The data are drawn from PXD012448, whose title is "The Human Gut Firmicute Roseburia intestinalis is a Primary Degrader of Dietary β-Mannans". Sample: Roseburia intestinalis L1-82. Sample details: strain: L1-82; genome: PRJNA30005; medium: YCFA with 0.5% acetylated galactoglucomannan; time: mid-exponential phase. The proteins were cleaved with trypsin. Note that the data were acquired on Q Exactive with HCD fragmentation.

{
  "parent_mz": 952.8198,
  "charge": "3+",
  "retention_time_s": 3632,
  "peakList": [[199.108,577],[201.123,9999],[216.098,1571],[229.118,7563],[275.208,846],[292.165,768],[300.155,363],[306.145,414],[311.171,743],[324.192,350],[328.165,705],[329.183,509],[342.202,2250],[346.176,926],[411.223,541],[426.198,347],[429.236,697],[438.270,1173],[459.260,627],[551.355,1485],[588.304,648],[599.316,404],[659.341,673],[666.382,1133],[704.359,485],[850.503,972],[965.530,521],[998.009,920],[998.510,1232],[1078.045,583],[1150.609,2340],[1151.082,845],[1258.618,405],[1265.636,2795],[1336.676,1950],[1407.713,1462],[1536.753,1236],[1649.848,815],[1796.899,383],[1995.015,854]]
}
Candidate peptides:
1. DILSQFGTPTFLEAAN(deam)GQDAIDIYKK | 0.99
Mods: deamidation on N16
Formula: C129H198N30O43
Calculated monoisotopic mass: 2855.4229 Da
Matched intensity: 95%
Backbone bonds with an ion: 18 of 25
Source protein: Stage 0 sporulation protein A homolog (cheY_1, C7GDG4)
Position in protein: 23-48
Precursor neutral mass: 2855.438 Da
Peak assignments:
| m/z | ion |
|---|---|
| 275.208 | y2 |
| 438.270 | y3 |
| 551.355 | y4 |
| 666.382 | y5 |
| 850.503 | y7 |
| 965.530 | y8 |
| 1150.609 | y10 |
| 1265.636 | y11 |
| 1336.676 | y12 |
| 1407.713 | y13 |
| 1536.753 | y14 |
| 1649.848 | y15 |
| 1796.899 | y16 |
| 1995.015 | y18 |
| 998.009 | y18++ |
| 229.118 | b2 |
| 342.202 | b3 |
| 429.236 | b4 |
| 704.359 | b6 |
| 324.192 | b3-H2O |
| 411.223 | b4-H2O |
| 201.123 | a2 |
| 199.108 | int. TP |
| 216.098 | int. SQ |
| 292.165 | int. YK |
| 300.155 | int. TPT |
| 306.145 | int. FGT |
| 311.171 | int. LSQ-H2O |
| 328.165 | int. PTF-H2O |
| 329.183 | int. LSQ |
| 346.176 | int. PTF |
| 459.260 | int. PTFL |
| 588.304 | int. PTFLE |
| 659.341 | int. PTFLEA |
| 998.510 | y18++ isotope |